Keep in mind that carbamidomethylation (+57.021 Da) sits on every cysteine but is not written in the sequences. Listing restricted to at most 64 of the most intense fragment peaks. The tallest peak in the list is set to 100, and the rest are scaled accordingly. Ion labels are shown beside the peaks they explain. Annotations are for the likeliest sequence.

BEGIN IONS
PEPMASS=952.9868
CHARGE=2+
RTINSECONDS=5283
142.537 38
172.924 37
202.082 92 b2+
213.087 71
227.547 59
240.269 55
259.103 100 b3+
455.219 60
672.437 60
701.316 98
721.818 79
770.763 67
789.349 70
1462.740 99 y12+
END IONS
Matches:
1) SNGLAPDIPEDLYM(ox)LIK - low

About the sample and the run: Biological source: Madurella mycetomatis. Sample conditions: strain: MM55; material: mycelia; treatment: iron limitation; time: 7 days; medium: iron-deplete yeast nitrogen base with glucose and glutamine, pH 6.5; extract: SDS lysate, FASP tryptic digest. Digested with trypsin. Peptides were fragmented with HCD and the spectra were recorded on Q Exactive.